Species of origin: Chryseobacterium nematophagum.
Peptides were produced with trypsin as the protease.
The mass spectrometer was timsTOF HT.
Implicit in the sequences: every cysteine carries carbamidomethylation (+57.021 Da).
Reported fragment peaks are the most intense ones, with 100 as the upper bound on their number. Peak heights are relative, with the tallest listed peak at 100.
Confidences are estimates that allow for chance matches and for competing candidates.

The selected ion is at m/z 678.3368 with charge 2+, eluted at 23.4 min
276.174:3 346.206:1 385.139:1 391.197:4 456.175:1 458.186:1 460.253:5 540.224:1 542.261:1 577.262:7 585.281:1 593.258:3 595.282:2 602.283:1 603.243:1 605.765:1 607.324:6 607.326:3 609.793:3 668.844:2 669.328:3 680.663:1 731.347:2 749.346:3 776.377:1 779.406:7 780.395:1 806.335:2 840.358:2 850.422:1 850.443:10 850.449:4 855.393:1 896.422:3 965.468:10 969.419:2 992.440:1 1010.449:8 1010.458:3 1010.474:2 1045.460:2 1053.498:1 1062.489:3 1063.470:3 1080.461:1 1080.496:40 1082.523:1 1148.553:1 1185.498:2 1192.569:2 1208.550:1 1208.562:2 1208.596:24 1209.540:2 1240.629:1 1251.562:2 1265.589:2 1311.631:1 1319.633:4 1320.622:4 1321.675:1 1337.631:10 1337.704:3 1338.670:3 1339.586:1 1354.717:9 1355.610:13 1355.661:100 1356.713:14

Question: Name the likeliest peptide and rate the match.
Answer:
1) FKDDATAFNAQK | 99%

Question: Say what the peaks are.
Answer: 276.174: b(2) | 346.206: y(3) | 391.197: b(3) | 460.253: y(4) | 577.262: b(5) | 607.324: y(5) | 669.328: precursor-H2O++ | 749.346: b(7) | 779.406: y(7) | 850.443: y(8) | 896.422: b(8) | 965.468: y(9) | 992.440: b(9)-H2O | 1010.458: b(9) | 1062.489: y(10)-H2O | 1080.496: y(10) | 1208.596: y(11) | 1209.540: b(11) | 1355.661: precursor

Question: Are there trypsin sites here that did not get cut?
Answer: Yes: after K2 (1 in all).